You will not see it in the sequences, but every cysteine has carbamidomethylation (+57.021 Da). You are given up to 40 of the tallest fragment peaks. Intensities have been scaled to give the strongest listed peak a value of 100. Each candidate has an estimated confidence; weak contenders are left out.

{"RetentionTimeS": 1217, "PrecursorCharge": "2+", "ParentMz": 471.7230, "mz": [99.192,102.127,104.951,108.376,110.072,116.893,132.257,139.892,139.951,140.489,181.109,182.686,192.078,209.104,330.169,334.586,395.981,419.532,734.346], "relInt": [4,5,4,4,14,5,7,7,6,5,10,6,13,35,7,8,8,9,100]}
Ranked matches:
- AHPSSGGSSR: tentative
Peak labels: 110.072 imm H, 181.109 a2, 209.104 b2, 734.346 y8

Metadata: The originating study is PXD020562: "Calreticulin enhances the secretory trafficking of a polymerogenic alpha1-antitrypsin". The specimen is from Homo sapiens. Conditions of this sample: strain: Huh7.5; material: hepatoma cells; treatment: transfected with eYFP-ATZ; extract: GFP-Trap pull-down of eYFP-ATZ. Proteins were cut into peptides with trypsin. Fragmented by HCD.